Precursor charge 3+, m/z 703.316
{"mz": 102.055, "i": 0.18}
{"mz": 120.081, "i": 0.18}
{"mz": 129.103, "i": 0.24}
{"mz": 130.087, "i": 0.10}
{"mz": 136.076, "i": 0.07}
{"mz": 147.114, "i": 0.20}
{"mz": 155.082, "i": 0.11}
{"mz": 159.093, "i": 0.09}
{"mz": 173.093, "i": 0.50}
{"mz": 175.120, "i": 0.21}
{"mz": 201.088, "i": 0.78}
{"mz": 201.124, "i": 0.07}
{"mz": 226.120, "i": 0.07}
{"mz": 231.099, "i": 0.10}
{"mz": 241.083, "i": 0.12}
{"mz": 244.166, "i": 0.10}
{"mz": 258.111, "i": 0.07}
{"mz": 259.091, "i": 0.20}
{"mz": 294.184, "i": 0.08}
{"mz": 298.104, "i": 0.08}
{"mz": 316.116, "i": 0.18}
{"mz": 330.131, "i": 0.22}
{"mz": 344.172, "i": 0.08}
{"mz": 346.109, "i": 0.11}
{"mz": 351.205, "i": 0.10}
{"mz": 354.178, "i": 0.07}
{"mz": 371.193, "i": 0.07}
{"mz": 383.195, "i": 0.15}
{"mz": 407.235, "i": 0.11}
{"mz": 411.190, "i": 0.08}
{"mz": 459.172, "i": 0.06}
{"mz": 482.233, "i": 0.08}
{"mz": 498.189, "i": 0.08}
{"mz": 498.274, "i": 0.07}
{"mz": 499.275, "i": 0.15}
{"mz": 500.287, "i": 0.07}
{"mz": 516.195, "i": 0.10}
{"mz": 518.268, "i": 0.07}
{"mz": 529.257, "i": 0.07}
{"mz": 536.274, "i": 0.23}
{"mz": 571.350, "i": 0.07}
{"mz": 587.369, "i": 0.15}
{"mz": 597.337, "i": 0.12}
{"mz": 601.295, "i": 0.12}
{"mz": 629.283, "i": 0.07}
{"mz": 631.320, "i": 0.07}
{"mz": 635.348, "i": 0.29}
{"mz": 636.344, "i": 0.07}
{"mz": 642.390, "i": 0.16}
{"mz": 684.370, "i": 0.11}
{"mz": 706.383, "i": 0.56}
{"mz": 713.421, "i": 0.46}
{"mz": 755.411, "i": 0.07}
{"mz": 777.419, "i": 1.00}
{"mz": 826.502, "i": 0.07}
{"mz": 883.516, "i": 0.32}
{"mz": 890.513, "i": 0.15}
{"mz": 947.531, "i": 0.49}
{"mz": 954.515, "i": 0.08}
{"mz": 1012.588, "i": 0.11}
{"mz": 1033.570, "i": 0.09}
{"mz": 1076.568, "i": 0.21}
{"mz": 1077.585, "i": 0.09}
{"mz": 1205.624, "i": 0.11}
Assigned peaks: 147.11 = y1+ +K, 244.17 = y2+ +P, 500.29 = y4+ +QQ, 597.34 = y5+ +P, 684.37 = y6+ +S, 755.41 = y7+ +A, 954.52 = y10+ +AGA, 346.11 = b3+ +[Acetyl]-MDG, 129.10 = y1-H2O+, 130.09 = y1-NH3+, 120.08 = imm F
Matches:
* [Acetyl]-MDGM[Oxidation]FAM[Oxidation]PGAAAGAASPQQPK (confidence 85%)
Modifications: acetylation on the N-terminus, oxidation on M4 and oxidation on M7
Calculated mass: 2106.9173 Da
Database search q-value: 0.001
Species: Saccharomyces cerevisiae
Stretches of unproven order: M1-G3, M4-A11, A12-A14
Further peaks fit a co-eluting peptide: AEEEGIAAVEM[Oxidation]LK (2+, m/z 703.35): 201.09 = b2+, 330.13 = b3+, 407.24 = y3+, 459.17 = b4+, 516.20 = b5+, 536.27 = y4+, 629.28 = b6+, 635.35 = y5+, 706.38 = y6+, 777.42 = y7+, 890.51 = y8+, 947.53 = y9+, 1076.57 = y10+, 1205.62 = y11+

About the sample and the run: Species sampled: Saccharomyces cerevisiae. The sample: material: mitochondria; genotype: wild type; method: Orbitrap Exploris 480, DDA positive mode. Proteolytic enzyme: trypsin. Fragmentation used: HCD.